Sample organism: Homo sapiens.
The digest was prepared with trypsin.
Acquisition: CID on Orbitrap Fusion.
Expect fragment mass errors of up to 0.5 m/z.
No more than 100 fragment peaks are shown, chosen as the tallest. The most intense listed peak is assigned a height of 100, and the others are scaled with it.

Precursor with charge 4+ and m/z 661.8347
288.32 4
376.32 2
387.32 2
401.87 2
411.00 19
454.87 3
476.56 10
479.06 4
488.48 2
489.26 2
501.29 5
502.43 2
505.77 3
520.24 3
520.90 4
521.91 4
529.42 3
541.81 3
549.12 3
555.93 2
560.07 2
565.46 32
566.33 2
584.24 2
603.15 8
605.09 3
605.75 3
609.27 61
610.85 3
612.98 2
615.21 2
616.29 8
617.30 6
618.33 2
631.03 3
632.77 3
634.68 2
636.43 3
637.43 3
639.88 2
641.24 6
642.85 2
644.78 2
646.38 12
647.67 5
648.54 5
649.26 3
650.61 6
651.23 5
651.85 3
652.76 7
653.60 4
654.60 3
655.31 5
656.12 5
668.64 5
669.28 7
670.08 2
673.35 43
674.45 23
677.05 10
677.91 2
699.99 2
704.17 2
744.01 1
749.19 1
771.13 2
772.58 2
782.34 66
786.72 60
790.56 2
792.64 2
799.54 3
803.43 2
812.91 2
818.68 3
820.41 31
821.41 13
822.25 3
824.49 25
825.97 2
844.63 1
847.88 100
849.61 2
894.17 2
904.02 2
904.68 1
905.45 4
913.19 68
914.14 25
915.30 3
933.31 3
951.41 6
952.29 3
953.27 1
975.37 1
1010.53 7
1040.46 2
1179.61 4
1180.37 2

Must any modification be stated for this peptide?
Yes, the peptide carries a TMT 6/10/11-plex tag on the N-terminus.

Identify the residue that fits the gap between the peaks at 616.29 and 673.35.
The distance between the peaks is 57.06, which fits the residue mass of glycine (G), 57.02.

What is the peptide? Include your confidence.
(tmt)-LADELHMPSLPEMMFGDNVLR - 99%

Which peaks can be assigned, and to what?
m/z 847.88: b13 2+
m/z 913.19: b14 2+
m/z 782.34: b12 2+
m/z 673.35: y6
m/z 820.41: y7
m/z 674.45: y6 isotope
m/z 411.00: y7 2+
m/z 821.41: y7 isotope
m/z 476.56: y8 2+
m/z 616.29: y5
m/z 951.41: y8
m/z 288.32: y2
m/z 952.29: y8 isotope
m/z 529.42: b3
m/z 387.32: y3

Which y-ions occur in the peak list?
y2, y3, y5, y6, y7 and y8.